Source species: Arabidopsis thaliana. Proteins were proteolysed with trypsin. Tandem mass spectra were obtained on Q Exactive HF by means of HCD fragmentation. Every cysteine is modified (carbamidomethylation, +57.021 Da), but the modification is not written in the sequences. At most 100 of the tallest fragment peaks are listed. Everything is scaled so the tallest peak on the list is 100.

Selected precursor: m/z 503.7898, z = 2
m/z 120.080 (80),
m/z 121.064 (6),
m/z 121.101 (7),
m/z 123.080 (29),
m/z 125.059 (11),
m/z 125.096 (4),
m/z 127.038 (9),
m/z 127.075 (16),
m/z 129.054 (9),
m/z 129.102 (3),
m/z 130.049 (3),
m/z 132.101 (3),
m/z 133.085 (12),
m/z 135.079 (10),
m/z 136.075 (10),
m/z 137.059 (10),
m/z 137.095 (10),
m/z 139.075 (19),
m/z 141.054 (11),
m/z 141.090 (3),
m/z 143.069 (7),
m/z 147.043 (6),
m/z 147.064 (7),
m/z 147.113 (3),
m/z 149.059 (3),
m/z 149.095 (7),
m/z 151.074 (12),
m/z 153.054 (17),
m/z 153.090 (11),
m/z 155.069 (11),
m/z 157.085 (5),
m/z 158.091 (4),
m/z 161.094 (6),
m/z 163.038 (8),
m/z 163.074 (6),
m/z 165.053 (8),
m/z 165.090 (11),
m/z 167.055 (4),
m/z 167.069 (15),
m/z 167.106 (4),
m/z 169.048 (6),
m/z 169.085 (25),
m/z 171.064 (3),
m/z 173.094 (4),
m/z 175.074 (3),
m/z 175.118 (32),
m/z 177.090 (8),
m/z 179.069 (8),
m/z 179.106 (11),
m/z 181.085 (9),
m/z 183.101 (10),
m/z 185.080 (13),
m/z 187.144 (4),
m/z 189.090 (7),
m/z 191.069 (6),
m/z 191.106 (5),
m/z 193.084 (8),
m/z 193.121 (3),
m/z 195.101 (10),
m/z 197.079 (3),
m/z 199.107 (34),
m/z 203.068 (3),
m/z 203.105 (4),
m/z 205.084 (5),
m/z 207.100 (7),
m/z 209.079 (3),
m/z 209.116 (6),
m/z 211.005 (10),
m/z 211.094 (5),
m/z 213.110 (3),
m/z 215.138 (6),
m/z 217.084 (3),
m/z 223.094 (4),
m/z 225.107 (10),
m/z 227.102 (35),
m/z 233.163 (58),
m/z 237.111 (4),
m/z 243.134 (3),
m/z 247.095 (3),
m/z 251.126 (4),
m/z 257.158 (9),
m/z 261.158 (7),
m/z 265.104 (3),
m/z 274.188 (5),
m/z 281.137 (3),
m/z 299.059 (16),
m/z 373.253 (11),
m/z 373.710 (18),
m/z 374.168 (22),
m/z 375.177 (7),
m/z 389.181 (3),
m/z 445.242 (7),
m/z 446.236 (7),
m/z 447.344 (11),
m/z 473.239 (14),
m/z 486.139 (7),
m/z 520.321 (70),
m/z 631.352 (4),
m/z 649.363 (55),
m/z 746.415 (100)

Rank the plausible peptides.
IFPEFVVR (almost certain)

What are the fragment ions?
imm(F) 120.080; y1-NH3 158.091; y1 175.118; a2 233.163; y2-NH3 257.158; b2 261.158; y2 274.188; y3 373.253; y6++ 373.710; FPE internal 374.168; PEFV internal 473.239; y4 520.321; y5-H2O 631.352; y5 649.363; y6 746.415

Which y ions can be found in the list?
y1, y2, y3, y4, y5 and y6.

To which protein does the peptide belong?
Inactive poly [ADP-ribose] polymerase RCD1 (RCD1, Q8RY59), residues 440 to 447 (not unique: other genes encoding it, 4).

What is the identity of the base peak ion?
The signal at m/z 746.415 corresponds to y6, namely the last 6 residues (PEFVVR), charge 1+.

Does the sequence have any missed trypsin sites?
None present.